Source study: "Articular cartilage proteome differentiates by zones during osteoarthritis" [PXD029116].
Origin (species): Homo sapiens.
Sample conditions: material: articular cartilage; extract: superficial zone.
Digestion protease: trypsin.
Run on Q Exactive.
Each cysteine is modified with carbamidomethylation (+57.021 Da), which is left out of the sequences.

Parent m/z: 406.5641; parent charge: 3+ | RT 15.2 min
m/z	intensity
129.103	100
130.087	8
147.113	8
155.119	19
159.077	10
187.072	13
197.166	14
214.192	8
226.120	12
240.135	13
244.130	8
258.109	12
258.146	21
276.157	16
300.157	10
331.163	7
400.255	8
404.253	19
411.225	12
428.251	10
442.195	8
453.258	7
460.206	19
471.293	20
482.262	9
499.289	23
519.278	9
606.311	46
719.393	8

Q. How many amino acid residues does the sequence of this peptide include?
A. 11 residues in total.

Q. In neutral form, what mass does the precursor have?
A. Evaluating 3 × (m/z − 1.00728) gives 1216.670 Da.

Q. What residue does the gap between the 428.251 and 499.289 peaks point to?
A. Here the gap is 71.038, a match for alanine (A) with its residue mass of 71.037.

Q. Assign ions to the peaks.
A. 129.103 y1-18; 130.087 y1-17; 147.113 y1; 159.077 int DA-28; 187.072 int DA; 214.192 a2; 244.130 int DK; 258.109 int DAA; 258.146 y2-18; 276.157 y2; 300.157 int IDA; 331.163 int SDK; 400.255 a4; 404.253 y3; 411.225 b4-17; 428.251 b4; 460.206 int SDKE; 471.293 a5; 482.262 b5-17; 499.289 b5; 519.278 y4; 606.311 y5; 719.393 y6

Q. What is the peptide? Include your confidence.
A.
1. KIDAAISDKEK - 98%

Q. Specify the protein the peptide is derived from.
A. Stromelysin-1 (MMP3, P08254), residues 387 to 397.

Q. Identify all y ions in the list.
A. y1, y2, y3, y4, y5 and y6.

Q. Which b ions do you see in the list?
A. b4 and b5.

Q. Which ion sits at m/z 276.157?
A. m/z 276.157 is y2: the last 2 residues (EK), charge 1+.